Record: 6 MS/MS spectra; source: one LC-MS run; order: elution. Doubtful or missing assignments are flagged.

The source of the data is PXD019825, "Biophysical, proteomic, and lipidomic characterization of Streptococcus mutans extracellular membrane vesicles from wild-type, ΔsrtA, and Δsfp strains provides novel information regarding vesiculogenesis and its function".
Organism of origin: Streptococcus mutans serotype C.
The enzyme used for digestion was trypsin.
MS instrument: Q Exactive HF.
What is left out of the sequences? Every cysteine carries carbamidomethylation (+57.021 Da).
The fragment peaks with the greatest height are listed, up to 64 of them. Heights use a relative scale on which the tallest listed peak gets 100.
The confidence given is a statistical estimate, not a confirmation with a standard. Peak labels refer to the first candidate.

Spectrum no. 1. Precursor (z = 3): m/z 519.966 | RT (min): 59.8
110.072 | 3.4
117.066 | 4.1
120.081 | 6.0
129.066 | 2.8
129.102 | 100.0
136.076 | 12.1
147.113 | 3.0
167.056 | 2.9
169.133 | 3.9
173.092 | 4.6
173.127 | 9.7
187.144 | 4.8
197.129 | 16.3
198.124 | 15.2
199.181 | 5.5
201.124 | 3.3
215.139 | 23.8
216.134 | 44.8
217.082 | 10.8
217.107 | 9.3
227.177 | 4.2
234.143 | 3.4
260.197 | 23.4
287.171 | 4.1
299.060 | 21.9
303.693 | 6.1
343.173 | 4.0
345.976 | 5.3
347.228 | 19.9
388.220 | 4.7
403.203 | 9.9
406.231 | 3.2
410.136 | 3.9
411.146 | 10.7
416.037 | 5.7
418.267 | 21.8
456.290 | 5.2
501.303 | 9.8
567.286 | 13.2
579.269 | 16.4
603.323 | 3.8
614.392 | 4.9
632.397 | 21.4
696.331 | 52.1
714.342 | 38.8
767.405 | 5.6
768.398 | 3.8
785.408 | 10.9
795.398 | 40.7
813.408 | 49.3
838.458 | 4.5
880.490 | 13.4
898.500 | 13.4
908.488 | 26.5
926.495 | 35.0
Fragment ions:
- 260.197: y2+ +KI
- 347.228: y3+ +S
- 418.267: y4+ +A
- 632.397: y6+ +LT
- 714.342: b6+
- 813.408: b7+ +V
- 926.495: b8+ +L
- 201.124: y4-NH3++
- 501.303: y5-H2O+
- 614.392: y6-H2O+
- 567.286: b5-H2O+
- 696.331: b6-H2O+
- 795.398: b7-H2O+
- 908.488: b8-H2O+
- 215.139: a2+
- 898.500: a8+
- 173.092: TA internal
- 198.124: SK-H2O internal
- 199.181: LL-CO internal
- 216.134: SK internal
- 227.177: LL internal
- 287.171: ASK internal
- 343.173: ERG internal
- 388.220: TASK internal
Peptide matches:
1) EIERGEVLLTASKI: probable
Bond coverage: 6 of 13 | Observed mass: 1556.876 Da | Order not shown by the fragments: E1-E6, L9-T10, K13-I14

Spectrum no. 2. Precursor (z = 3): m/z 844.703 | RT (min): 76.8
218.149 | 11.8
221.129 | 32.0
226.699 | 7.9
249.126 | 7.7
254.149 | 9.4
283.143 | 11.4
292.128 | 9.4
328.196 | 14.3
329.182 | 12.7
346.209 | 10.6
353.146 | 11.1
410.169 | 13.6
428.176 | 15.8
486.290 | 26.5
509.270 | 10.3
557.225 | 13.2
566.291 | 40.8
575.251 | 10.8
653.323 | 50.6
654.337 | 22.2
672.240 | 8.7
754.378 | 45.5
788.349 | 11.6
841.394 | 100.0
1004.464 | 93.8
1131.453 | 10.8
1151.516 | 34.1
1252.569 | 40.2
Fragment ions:
- 218.149: y2+ +AK
- 346.209: y3+ +Q
- 509.270: y4+ +Y
- 566.291: y5+ +G
- 653.323: y6+ +S
- 754.378: y7+ +T
- 841.394: y8+ +S
- 1004.464: y9+ +Y
- 1151.516: y10+ +F
- 1252.569: y11+ +T
- 328.196: y3-H2O+
- 329.182: y3-NH3+
- 428.176: b5-H2O+
- 575.251: b6-H2O+
- 788.349: b8-H2O+
- 1131.453: b12-H2O+
- 292.128: YQ internal
Peptide matches:
1) EASTGFVNDGNGMTFYSTSGYQAK: probable
Bond coverage: 10 of 23 | Source protein: Glucosyltransferase-S (gtfD, P49331) | Observed mass: 2531.087 Da | Order not shown by the fragments: E1-M13, A23-K24

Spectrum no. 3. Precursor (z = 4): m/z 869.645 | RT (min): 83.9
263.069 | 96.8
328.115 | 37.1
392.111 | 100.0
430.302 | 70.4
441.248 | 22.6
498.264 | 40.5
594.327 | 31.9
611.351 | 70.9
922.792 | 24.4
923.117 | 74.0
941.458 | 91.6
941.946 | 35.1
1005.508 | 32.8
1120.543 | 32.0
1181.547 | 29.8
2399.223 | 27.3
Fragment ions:
- 941.458: y17++
- 1005.508: y18++ +K
- 922.792: y25+++
- 263.069: b2+ +M(ox)D
- 392.111: b3+ +E
- 328.115: b3-CH4SO+
Peptide matches:
1) M(ox)DEFGNPTTEVNDKGGYFDLAPTDLADNTRR: possible
Observed mass: 3474.551 Da

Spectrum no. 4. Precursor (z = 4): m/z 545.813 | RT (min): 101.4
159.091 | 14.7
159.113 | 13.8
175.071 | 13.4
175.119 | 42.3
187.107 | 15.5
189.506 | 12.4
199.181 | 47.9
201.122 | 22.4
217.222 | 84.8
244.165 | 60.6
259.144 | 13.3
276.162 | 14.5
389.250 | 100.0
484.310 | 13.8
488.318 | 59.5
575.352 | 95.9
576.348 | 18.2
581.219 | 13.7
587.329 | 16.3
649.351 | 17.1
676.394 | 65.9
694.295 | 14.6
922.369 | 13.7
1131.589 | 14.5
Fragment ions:
- 175.119: y1+ +R
- 276.162: y2+ +T
- 389.250: y3+ +L
- 488.318: y4+ +V
- 575.352: y5+ +S
- 676.394: y6+ +T
- 484.310: b4+
- 587.329: b10++
- 259.144: y2-NH3+
- 199.181: a2+
- 159.113: SV-CO internal
- 187.107: SV internal
Peptide matches:
1) LIKEADIKFDLAFTSVLTR: probable
Bond coverage: 8 of 18 | Source protein: 2,3-bisphosphoglycerate-dependent phosphoglycerate mutase (gpmA, P59161) | Observed mass: 2179.223 Da | Order not shown by the fragments: L1-E4, A5-D10, L11-F13

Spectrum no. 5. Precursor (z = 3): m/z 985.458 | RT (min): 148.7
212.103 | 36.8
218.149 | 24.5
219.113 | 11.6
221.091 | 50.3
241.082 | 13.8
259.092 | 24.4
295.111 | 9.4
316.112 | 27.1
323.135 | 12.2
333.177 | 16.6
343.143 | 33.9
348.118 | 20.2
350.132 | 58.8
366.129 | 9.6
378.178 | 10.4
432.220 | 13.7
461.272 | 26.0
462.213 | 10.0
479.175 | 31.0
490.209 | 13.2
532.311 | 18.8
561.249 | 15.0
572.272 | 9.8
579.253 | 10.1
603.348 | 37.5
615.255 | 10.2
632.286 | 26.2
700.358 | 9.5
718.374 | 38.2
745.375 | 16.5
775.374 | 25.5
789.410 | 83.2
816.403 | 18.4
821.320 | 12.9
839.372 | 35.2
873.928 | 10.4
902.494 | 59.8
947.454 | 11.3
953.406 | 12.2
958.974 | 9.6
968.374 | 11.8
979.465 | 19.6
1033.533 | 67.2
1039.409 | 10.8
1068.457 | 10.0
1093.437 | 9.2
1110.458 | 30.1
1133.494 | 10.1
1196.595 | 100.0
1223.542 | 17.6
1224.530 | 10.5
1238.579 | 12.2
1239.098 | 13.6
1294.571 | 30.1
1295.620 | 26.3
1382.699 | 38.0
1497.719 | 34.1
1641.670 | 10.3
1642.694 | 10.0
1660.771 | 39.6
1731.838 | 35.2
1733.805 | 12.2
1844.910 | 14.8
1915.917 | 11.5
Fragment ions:
- 218.149: y2+ +AK
- 333.177: y3+ +D
- 461.272: y4+ +K
- 532.311: y5+ +A
- 603.348: y6+ +A
- 718.374: y7+ +D
- 789.410: y8+ +A
- 902.494: y9+ +I
- 1033.533: y10+ +M
- 1196.595: y11+ +Y
- 1382.699: y13+ +SV
- 1497.719: y14+ +D
- 1660.771: y15+ +Y
- 1731.838: y16+ +A
- 1844.910: y17+ +L
- 1915.917: y18+ +A
- 1238.579: y23++
- 221.091: b2+ +YG
- 350.132: b3+ +E
- 479.175: b4+ +E
- 821.320: b7+ +PNM
- 968.374: b8+ +F
- 1039.409: b9+ +A
- 1110.458: b10+ +A
- 1223.542: b11+ +L
- 1294.571: b12+ +A
- 700.358: y7-H2O+
- 1093.437: b10-NH3+
- 1641.670: b15-H2O+
- 1642.694: b15-NH3+
- 979.465: parent-H2O+++
- 212.103: PN internal
- 219.113: FA internal
- 241.082: EE-H2O internal
- 259.092: EE internal
- 295.111: YM internal
- 316.112: GEE internal
- 343.143: PNM internal
- 348.118: YDS-H2O internal
- 366.129: YDS internal
- 490.209: PNMF internal
- 561.249: PNMFA internal
- 632.286: PNMFAA internal
Peptide matches:
1) YGEEPNMFAALAYDSVYMIADAAKDAK: confident
Bond coverage: 21 of 26 | Source protein: ABC transporter substrate-binding protein (IGS65_000420, A0AAX1K2I9) | Observed mass: 2953.352 Da | Order not shown by the fragments: Y1-G2, P5-M7, S15-V16, A26-K27

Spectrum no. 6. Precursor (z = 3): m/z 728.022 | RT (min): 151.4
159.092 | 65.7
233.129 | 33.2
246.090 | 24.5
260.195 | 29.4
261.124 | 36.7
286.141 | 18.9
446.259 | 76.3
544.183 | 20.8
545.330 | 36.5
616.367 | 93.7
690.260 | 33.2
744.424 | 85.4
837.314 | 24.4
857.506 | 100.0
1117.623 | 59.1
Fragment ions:
- 260.195: y2+ +LK
- 446.259: y4+ +GE
- 545.330: y5+ +V
- 616.367: y6+ +A
- 744.424: y7+ +Q
- 857.506: y8+ +I
- 1117.623: y10+ +PY
- 246.090: b2+ +MN
- 690.260: b5+ +WEE
- 837.314: b6+ +F
- 544.183: b4-NH3+
- 233.129: PY-CO internal
- 261.124: PY internal
- 286.141: VGE internal
- 159.092: Imm-W
Peptide matches:
1) MNWEEFLDPYIQAVGELK: confident
Bond coverage: 10 of 17 | Source protein: GTP pyrophosphokinase family protein (IGS65_003010, A0AAX1K4L0) | Observed mass: 2181.044 Da | Order not shown by the fragments: M1-N2, W3-E5, L7-D8, P9-Y10, G15-E16, L17-K18